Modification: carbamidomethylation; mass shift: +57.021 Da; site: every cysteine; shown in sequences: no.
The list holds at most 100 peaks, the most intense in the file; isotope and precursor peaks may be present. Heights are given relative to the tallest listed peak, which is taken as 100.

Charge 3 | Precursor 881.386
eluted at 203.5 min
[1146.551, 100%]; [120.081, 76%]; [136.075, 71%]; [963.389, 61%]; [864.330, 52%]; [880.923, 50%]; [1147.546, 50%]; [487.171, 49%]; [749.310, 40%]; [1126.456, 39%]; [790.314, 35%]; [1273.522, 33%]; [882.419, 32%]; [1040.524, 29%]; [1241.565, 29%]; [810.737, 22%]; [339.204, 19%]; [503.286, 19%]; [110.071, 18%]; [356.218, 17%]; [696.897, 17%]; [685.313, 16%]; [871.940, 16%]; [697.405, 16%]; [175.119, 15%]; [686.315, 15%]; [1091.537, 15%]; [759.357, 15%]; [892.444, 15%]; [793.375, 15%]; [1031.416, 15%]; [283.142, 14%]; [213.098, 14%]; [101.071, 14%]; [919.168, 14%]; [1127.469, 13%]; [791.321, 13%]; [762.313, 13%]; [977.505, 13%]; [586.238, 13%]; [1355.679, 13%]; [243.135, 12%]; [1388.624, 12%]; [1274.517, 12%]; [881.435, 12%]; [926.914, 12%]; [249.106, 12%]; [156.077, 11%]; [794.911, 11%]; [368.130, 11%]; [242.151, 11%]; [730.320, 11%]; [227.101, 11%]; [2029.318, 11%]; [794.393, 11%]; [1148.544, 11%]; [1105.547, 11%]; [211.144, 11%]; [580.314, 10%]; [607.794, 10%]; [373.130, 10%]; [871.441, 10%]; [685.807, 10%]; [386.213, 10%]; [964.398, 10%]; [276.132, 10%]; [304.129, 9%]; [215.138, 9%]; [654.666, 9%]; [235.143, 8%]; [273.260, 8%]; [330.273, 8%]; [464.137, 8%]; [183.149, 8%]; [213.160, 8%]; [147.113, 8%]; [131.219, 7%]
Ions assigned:
156.077 → y1 +H
213.098 → y2 +G
373.130 → y3 +C
487.171 → y4 +N
586.238 → y5 +V
749.310 → y6 +Y
864.330 → y7 +D
963.389 → y8 +V
1126.456 → y9 +Y
1273.522 → y10 +F
926.914 → y16++
790.314 → b6
1031.416 → b9 +PGS
1241.565 → b11 +PL
685.313 → b12++ +Q
183.149 → internal IP-CO
211.144 → internal IP
242.151 → internal LQ
276.132 → internal QF
339.204 → internal PLQ
101.071 → immonium Q
110.071 → immonium H
120.081 → immonium F
136.075 → immonium Y
791.321 → b6 iso1
964.398 → y8 iso1
1127.469 → y9 iso1
1274.517 → y10 iso1
Ranking:
1. YDNM[+15.9949]HIPGSPLQFYVDYVNCGH, probability 99%
PTMs: oxidation on M4; Matched intensity: 48%; Backbone bonds with an ion: 13 of 21; Neutral mass: 2641.136 Da; Residues whose order the peaks leave open: Y1-I6, P7-S9, P10-L11

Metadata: The sample originates from Homo sapiens. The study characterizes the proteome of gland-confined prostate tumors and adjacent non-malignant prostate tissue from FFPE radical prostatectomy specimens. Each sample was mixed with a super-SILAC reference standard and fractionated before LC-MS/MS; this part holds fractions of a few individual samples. Conditions of this sample: material: FFPE prostate tissue; method: super-SILAC spike-in, SAX fractionation, Q Exactive. The fragments were produced by HCD.